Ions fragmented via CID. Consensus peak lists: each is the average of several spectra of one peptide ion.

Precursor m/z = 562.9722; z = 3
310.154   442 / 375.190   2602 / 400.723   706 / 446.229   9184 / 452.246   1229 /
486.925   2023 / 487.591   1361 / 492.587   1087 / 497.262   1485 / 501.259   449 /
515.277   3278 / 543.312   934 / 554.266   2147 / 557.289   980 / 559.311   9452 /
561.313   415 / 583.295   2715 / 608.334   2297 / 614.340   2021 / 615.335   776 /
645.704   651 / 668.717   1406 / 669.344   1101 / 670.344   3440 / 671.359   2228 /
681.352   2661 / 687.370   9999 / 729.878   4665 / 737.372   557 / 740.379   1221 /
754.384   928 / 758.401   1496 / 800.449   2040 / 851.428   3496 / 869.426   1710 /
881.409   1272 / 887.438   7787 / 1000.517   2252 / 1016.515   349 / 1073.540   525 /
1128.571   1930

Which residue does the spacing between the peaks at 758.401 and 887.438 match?
The spacing of 129.037 matches glutamate (E), whose residue mass is 129.043.

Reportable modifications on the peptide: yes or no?
Negative.

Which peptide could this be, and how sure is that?
- KDGTIVGSEIQLAAER | 0.99

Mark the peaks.
  375.19 y3
  400.72 y7^2
  446.23 y4
  497.26 b5-H2O
  515.28 b5
  557.29 prec-NH3^3
  559.31 y5
  614.34 b6
  615.34 b6+i
  669.34 y6-H2O
  670.34 y6-NH3
  671.36 b7
  687.37 y6
  740.38 b8-H2O
  758.40 b8
  800.45 y7
  869.43 b9-H2O
  887.44 b9
  1000.52 b10
  1016.52 y9
  1073.54 y10
  1128.57 b11